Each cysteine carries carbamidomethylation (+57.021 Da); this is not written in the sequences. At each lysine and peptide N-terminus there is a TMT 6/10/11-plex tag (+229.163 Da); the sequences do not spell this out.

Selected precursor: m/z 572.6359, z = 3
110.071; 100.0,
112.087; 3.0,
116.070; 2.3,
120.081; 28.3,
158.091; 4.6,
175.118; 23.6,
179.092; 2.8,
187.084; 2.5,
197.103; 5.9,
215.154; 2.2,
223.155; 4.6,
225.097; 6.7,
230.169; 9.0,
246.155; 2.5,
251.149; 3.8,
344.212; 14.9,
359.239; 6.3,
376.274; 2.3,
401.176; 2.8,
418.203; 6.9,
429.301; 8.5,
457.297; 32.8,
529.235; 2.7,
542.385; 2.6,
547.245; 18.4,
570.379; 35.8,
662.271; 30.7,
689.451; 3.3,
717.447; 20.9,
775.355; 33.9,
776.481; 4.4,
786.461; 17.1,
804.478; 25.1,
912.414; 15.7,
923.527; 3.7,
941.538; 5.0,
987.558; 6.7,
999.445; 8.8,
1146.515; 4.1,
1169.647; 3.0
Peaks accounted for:
ion	m/z
immonium H	110.071
b(3)	570.379
y(6)	775.355
b(2)	457.297
y(5)	662.271
immonium F	120.081
b(5)	804.478
y(1)	175.118
b(4)	717.447
y(4)	547.245
b(5)-H2O	786.461
y(7)	912.414
b(1)	344.212
cleaved tag	230.169
y(8)	999.445
a(2)	429.301
y(3)	418.203
SH internal	225.097
SH-CO internal	197.103
b(6)	941.538
y(1)-NH3	158.091
HL-CO internal	223.155
a(5)	776.481
y(9)	1146.515
HL internal	251.149
b(6)-H2O	923.527
a(4)	689.451
immonium R-NH3	112.087
b(8)	1169.647
y(3)-NH3	401.176
y(4)-H2O	529.235
a(3)	542.385
ID: NILFSHLDENER - almost certain
Calculated mass: 1714.8841 Da | Error: +1.0 ppm | Backbone bonds with an ion: 10 of 11 | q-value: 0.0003 | Protein match: Cyclic nucleotide-binding domain-containing protein (NEMVEDRAFT_v1g83866, A7RJW7) | Position in protein: 128-139 | Species: Nematostella vectensis | Measured neutral mass: 1714.886 Da | Order not shown by the fragments: N10-E11

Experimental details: Sample from Nematostella vectensis. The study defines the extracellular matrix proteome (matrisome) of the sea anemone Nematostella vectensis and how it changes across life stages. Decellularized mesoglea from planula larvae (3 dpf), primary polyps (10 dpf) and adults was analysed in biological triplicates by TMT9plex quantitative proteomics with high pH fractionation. The sample: material: decellularized mesoglea (extracellular matrix). Protease used: trypsin. Data were collected on Q Exactive.